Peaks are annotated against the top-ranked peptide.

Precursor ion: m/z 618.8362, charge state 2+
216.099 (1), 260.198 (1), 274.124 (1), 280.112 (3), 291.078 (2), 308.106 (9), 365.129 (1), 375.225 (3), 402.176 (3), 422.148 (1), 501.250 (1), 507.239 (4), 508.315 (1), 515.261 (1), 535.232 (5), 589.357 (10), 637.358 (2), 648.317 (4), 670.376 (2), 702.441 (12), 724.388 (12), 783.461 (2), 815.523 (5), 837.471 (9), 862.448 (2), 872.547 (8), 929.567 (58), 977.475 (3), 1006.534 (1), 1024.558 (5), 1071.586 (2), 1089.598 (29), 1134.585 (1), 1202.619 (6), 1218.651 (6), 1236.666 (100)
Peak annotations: y2 +IK (260.198) | y3 +D (375.225) | y4 +K(hib) (589.357) | y5 +I (702.441) | y6 +L (815.523) | y7 +G (872.547) | y8 +G (929.567) | y9 +C(cam) (1089.598) | b2 +FC(cam) (308.106) | b3 +G (365.129) | b4 +G (422.148) | b5 +L (535.232) | b6 +I (648.317) | b7 +K(hib) (862.448) | b8 +D (977.475) | y9-18 (1071.586) | a2 (280.112) | a5 (507.239) | parent (1236.666)
Proposed peptide: FC(cam)GGLIK(hib)DIK
Certainty: good, 90%
Modified residues: carbamidomethylation on C2 and hydroxyisobutyrylation on K7 | Formula: C56H93N13O16S | Error: -0.4 ppm | Matched intensity: 83% | Bond coverage: 8 of 9 | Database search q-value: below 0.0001 | Source protein: Electrogenic sodium bicarbonate cotransporter 1 (Slc4a4, O88343) | Position in protein: 442-451 | Measured neutral mass: 1235.658 Da | Residues whose order the peaks leave open: I9-K10

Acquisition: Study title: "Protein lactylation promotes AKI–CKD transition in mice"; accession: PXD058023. Sample origin: Mus musculus. Enzyme: trypsin. The peptides were measured on timsTOF Pro. Fragment peaks have been charge-reduced to 1+ wherever their charge could be determined.